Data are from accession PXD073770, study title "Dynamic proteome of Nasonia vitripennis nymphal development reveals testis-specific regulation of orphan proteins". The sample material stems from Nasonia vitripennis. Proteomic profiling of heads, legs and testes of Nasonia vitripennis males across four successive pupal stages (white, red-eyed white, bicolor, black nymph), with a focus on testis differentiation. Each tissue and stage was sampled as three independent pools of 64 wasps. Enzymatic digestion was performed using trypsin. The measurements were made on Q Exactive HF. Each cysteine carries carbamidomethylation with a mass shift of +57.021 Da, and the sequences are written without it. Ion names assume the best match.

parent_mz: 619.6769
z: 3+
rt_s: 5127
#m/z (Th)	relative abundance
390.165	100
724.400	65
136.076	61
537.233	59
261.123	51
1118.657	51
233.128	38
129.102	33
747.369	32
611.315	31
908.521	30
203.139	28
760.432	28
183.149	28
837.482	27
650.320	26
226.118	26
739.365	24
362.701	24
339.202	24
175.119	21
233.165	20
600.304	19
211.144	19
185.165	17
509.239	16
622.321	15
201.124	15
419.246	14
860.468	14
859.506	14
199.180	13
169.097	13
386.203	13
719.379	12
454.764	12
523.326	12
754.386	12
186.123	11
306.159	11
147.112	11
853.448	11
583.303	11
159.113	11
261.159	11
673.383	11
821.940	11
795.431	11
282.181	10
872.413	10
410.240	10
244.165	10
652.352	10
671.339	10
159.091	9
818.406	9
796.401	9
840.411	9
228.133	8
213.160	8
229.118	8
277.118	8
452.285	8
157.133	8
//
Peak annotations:
  390.165 PYE internal
  724.400 b7
  136.076 Y immonium
  537.233 PYEF internal
  1118.657 b11
  233.128 b5-H2O^2
  747.369 PIPYEF internal
  611.315 b6
  908.521 b9
  203.139 y2
  837.482 b8
  650.320 PYEFI internal
  739.365 y6
  362.701 b7^2
  339.202 PQL internal
  600.304 PIPYE internal
  419.246 b8^2
  169.097 b2-NH3
  386.203 b4
  454.764 b9^2
  523.326 PQLLA internal
  186.123 b2
  306.159 b6^2
  282.181 LAP internal
  410.240 b8-H2O^2
  452.285 PQLL internal
Putative peptide: GKEAPQLLAPIPYEFIA (prob. 99%)
Mods: none | Formula: C89H137N19O24 | Calculated mass: 1856.0084 Da | Error: +0.3 ppm | Bonds covered: 8 of 16 | Source protein: Large ribosomal subunit protein eL21 (100115144, A0A7M7LK22) | Residues: 143-159 | Species: Nasonia vitripennis | Order not fixed by the main ion series: G1-K2, E3-A4, P5-Q6, P10-I11, P12-F15, I16-A17